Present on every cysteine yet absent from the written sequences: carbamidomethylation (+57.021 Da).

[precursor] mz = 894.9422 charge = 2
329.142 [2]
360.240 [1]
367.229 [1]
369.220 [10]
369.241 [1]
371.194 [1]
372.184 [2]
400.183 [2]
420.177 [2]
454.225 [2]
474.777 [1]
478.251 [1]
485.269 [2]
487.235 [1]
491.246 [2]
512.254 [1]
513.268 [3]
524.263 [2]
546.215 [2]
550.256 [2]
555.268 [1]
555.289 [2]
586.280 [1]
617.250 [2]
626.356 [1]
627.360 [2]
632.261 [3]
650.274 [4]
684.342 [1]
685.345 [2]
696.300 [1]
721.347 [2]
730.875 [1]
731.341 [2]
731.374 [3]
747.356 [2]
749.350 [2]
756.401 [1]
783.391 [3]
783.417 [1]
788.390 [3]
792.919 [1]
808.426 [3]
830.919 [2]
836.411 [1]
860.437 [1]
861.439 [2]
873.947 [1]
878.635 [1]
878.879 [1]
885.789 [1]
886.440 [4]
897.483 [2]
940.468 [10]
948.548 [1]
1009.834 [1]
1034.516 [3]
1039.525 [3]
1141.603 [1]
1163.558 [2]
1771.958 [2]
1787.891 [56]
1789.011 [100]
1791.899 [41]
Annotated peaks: 329.142: b(4); 369.220: y(3); 400.183: b(5); 485.269: a(6); 513.268: b(6); 555.289: y(5); 626.356: b(7); 730.875: y(13)^2; 783.391: y(7); 788.390: y(14)^2; 886.440: prec-17^2; 1034.516: y(9); 1163.558: y(10)
Proposed sequence: AAADAILENHLDGEPPR
Est. probability: 90%
Modifications: none
Chemical formula: C76H121N23O27
Theoretical neutral mass: 1787.8802 Da
Precursor error: -5.8 ppm
Cleavages seen: 9 of 16
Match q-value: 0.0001
Taxon: Caulobacter vibrioides
Precursor neutral mass: 1787.870 Da

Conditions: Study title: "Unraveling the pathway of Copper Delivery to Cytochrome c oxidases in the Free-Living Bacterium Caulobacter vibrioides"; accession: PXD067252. Sampled organism(s): Caulobacter vibrioides NA1000. The sample: strain: NA1000; material: whole cells. Proteolysis: trypsin. Mass spectrometer used: timsTOF Pro.